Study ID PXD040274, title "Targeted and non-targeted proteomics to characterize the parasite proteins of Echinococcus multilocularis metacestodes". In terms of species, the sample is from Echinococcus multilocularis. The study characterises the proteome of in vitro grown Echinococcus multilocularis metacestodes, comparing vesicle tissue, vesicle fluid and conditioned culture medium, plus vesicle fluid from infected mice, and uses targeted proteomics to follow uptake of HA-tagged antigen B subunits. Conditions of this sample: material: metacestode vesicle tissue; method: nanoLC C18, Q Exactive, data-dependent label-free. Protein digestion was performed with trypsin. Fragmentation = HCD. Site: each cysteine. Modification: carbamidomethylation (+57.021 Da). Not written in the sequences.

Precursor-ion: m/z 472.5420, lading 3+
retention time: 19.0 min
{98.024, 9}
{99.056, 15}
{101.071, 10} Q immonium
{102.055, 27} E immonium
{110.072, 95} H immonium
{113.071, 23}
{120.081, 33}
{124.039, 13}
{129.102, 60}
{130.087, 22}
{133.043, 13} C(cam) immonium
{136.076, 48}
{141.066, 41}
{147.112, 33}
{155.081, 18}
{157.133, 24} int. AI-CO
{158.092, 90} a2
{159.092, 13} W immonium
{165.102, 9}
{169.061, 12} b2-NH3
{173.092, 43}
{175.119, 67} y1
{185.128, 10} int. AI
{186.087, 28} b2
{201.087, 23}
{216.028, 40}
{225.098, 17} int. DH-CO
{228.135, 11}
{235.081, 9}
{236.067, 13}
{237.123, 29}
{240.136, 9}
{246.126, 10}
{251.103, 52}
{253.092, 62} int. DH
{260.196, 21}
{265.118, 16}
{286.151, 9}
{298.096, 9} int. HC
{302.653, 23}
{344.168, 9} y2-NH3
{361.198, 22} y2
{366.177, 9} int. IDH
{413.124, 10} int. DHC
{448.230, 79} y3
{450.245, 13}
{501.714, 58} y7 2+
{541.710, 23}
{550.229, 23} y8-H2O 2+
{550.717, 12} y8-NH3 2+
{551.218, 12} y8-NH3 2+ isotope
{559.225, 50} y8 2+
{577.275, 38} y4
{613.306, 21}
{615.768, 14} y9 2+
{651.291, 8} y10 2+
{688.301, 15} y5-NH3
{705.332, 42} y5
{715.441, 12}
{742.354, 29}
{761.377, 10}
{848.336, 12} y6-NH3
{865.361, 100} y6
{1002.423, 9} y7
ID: NAIDHCQESWR, 99%
PTMs: only the fixed ones
Calculated mass: 1414.6048 Da
Share of listed intensity explained: 58%
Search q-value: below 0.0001
Protein's organism: Echinococcus multilocularis
Residues the ladder does not order: none